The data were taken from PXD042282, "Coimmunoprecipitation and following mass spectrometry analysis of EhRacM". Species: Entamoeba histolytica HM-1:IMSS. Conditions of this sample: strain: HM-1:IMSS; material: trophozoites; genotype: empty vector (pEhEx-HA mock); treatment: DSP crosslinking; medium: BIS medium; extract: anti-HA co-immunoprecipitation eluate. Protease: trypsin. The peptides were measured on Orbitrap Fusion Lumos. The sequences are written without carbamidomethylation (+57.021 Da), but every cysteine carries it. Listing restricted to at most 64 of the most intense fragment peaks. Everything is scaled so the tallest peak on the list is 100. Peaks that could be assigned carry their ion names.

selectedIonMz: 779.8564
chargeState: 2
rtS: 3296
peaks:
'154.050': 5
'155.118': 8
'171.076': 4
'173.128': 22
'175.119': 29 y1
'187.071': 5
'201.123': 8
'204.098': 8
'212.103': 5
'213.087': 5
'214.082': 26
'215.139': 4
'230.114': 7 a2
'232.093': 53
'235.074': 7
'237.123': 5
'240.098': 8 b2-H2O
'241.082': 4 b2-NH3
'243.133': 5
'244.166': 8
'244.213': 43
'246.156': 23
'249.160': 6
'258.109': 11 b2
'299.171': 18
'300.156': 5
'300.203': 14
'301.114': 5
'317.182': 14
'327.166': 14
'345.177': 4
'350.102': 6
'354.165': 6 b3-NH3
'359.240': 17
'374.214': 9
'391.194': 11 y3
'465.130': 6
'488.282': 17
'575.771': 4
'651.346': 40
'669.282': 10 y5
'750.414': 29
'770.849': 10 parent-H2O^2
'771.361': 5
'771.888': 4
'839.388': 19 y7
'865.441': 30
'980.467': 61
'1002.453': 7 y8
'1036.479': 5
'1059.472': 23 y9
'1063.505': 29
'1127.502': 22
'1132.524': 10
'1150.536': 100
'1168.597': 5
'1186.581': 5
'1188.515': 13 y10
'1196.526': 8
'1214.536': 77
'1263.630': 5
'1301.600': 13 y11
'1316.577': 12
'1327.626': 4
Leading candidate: QELEGYGIYDTDR (very high)
Modifications: none | Monoisotopic mass: 1557.6947 Da | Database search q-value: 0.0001 | Measured neutral mass: 1557.698 Da | Residues the ladder does not order: Q1-E2, G7-I8, Y9-D10, T11-D12